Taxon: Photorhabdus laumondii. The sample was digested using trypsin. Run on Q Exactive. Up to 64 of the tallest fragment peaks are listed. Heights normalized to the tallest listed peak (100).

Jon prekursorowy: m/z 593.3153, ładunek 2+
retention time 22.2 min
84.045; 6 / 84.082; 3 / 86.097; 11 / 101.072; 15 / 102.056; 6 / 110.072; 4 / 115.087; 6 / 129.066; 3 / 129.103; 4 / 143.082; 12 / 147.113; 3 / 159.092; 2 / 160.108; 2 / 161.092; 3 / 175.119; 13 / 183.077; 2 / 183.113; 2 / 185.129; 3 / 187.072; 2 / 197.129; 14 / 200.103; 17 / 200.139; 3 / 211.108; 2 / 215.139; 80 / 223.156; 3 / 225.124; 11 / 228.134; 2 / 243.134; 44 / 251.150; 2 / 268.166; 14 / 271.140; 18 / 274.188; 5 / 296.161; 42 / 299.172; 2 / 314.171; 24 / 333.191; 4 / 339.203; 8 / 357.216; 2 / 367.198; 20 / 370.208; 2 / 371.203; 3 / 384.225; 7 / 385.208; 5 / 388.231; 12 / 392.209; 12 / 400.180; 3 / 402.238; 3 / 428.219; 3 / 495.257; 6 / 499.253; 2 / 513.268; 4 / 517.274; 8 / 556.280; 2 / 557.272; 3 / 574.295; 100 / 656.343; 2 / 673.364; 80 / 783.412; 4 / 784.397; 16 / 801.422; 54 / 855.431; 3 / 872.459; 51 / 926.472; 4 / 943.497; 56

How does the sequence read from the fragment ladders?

Taking the precursor at m/z 593.3153 with its charge of 2+, we get a neutral mass of 1184.616 Da.

y ions in order from the C-terminus, measured from water plus a proton (19.018):
y1 175.119: +156.101 = R
y2 274.188: +99.069 = V
y3 388.231: +114.043 = N
y4 517.274: +129.043 = E
y5 574.295: +57.021 = G
y6 673.364: +99.069 = V
y7 801.422: +128.058 = Q
y8 872.459: +71.037 = A
y9 943.497: +71.038 = A
Intact peptide (MH+) less the final y ion: 242.13 = a gap, perhaps E + L/I, or K + N

The b-ion series, read from the N-terminus, with a start of 1.007 (one proton):
b2 243.134: +242.127 = a gap, perhaps E + L/I, or K + N
b3 314.171: +71.037 = A
b4 385.208: +71.037 = A
b5 513.268: +128.060 = Q

The steps fix <242.127>AAQVGENVR, where a mass stands for residues that they leave open.

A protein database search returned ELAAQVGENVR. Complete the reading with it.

The gap of 242.127 is EL, calculated 242.127.
Peptide mass: 1184.615 Da (calculated).

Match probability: 99%
Identified fragments:
ion	m/z
E-H2O immonium	84.045
L/I immonium	86.097
Q immonium	101.072
a1	102.056
AA-CO internal	115.087
AA internal	143.082
y1	175.119
LA internal	185.129
GE internal	187.072
AQ internal	200.103
QV-CO internal	200.139
a2	215.139
b2-H2O	225.124
QV internal	228.134
b2	243.134
AAQ internal	271.140
y2	274.188
b3-H2O	296.161
AQV internal	299.172
b3	314.171
a4	357.216
b4-H2O	367.198
AAQV internal	370.208
y3-NH3	371.203
LAAQ internal	384.225
b4	385.208
y3	388.231
y7-H2O++	392.209
VGEN internal	400.180
y8-NH3++	428.219
b5-H2O	495.257
b5	513.268
y4	517.274
y5-H2O	556.280
y5-NH3	557.272
y5	574.295
y6-NH3	656.343
y6	673.364
y7-H2O	783.412
y7-NH3	784.397
y7	801.422
y8-NH3	855.431
y8	872.459
y9-NH3	926.472
y9	943.497